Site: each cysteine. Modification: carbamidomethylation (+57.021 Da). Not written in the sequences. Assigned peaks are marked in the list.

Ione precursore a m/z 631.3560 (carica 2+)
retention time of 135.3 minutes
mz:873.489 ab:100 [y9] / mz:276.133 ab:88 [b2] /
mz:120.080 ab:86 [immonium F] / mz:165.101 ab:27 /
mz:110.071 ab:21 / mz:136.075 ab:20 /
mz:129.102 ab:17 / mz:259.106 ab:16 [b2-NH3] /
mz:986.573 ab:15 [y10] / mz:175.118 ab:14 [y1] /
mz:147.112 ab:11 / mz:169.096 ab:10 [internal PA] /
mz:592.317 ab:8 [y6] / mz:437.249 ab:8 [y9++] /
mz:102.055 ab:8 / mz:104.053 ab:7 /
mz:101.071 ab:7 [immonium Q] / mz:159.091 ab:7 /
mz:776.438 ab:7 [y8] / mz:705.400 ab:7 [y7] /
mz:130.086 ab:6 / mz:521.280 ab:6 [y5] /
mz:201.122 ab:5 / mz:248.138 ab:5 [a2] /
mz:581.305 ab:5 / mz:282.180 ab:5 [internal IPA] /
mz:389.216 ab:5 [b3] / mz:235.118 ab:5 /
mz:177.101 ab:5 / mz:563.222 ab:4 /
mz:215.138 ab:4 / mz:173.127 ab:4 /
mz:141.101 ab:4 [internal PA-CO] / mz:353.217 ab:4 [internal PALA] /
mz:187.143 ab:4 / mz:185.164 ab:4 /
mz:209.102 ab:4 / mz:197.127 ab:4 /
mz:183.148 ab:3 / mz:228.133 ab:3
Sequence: FQIPALAAAGFR
Probability correct: 99%
Could also be: none close
Elemental formula: C60H92N16O14
Calculated monoisotopic mass: 1260.6979 Da
Precursor mass error: -0.4 ppm
Explained intensity: 69%
Bond coverage: 7 of 11
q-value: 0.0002
Precursor neutral mass: 1260.697 Da
Residues the ladder does not order: F1-Q2, A8-F11

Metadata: Sampled organism(s): Sparus aurata. Sample details: material: skin mucus; treatment: hypoxia. Digestion of the proteins employed trypsin. MS/MS acquired on Q Exactive.